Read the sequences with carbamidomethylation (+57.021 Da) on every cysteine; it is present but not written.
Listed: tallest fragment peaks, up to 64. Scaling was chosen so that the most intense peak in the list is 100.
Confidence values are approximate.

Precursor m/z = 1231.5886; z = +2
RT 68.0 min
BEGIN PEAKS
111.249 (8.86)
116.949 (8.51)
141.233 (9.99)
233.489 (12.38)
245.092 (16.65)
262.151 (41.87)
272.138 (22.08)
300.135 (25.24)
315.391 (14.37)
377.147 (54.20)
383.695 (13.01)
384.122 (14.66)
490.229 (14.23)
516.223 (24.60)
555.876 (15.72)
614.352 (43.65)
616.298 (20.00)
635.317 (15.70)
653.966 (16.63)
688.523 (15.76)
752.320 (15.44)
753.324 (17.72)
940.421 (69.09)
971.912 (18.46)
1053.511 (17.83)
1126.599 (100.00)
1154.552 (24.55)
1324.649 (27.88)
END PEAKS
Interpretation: SWFNVGNSFVGLTIPYMTADSR (confidence 0.60)
Measured neutral mass: 2461.163 Da
Interpreted peaks:
940.421	y8
262.151	y2
1324.649	y12
1154.552	y10
1053.511	y9

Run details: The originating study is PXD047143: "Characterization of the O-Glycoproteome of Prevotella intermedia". The sample was prepared from Prevotella intermedia ATCC 25611 = DSM 20706. Sample conditions: strain: ATCC 25611. The digestion used trypsin. The measurements were made on Orbitrap Fusion Lumos.